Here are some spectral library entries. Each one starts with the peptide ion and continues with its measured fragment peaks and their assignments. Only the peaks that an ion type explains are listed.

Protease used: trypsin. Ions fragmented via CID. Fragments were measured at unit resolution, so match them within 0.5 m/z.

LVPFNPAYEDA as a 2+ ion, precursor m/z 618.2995
1) 316.11,27.0 = y_3-H2O
2) 457.37,15.3 = b_4
3) 497.10,13.6 = y_4
4) 571.31,75.9 = b_5
5) 572.30,25.7 = b_5 isotope
6) 608.94,86.0 = precursor-H2O++
7) 665.20,100.0 = y_6
8) 666.15,17.7 = y_6 isotope
9) 739.34,15.6 = b_7
10) 779.36,20.1 = y_7
11) 902.47,23.9 = b_8
12) 903.47,13.0 = b_8 isotope
13) 1031.53,17.5 = b_9
Conf.: 98%

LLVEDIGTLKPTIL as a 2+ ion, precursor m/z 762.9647
1) 443.22,78.6 = y_4
2) 571.28,71.7 = y_5
3) 640.90,15.6 = b_12++ or y_12-H2O++
4) 753.62,51.8 = precursor-H2O++
5) 841.50,16.2 = b_8
6) 842.42,56.3 = y_8
7) 936.45,42.6 = b_9-H2O
8) 954.50,60.9 = b_9
9) 1082.60,100.0 = b_10
10) 1083.57,17.5 = b_10 isotope
Conf.: 99%

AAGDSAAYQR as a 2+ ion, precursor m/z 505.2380
1) 175.05,6.2 = y_1
2) 303.17,11.3 = y_2
3) 315.05,18.4 = b_4
4) 384.19,11.2 = b_5-H2O
5) 402.13,19.0 = b_5
6) 434.11,21.3 = y_8++
7) 455.11,10.4 = b_6-H2O
8) 466.19,59.6 = y_3
9) 467.16,10.5 = y_3 isotope
10) 469.66,12.0 = y_9++
11) 473.05,26.8 = b_6
12) 474.01,6.4 = b_6 isotope
13) 496.21,100.0 = precursor-H2O++
14) 526.15,10.2 = b_7-H2O
15) 537.21,49.1 = y_4
16) 538.27,11.0 = y_4 isotope
17) 544.20,22.0 = b_7
18) 608.28,40.4 = y_5
19) 609.20,9.2 = y_5 isotope
20) 689.17,4.6 = b_8-H2O
21) 695.34,58.4 = y_6
22) 696.24,8.7 = y_6 isotope
23) 707.32,11.7 = b_8
24) 810.39,9.1 = y_7
25) 835.32,12.6 = b_9
26) 836.39,4.9 = b_9 isotope
27) 849.29,7.2 = y_8-H2O
28) 867.40,48.2 = y_8
29) 868.36,21.6 = y_8 isotope
Conf.: 99%

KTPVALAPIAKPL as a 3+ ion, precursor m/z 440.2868
1) 211.04,8.4 = y_2-H2O
2) 229.04,4.8 = y_2
3) 319.78,100.0 = y_6++
4) 327.13,3.3 = b_3
5) 341.27,53.9 = b_7++
6) 355.25,9.6 = y_7++
7) 610.30,16.3 = b_6
8) 611.31,5.8 = b_6 isotope
9) 638.37,33.9 = y_6
10) 639.36,16.0 = y_6 isotope
11) 681.42,40.5 = b_7
12) 682.33,12.4 = b_7 isotope
Conf.: 99%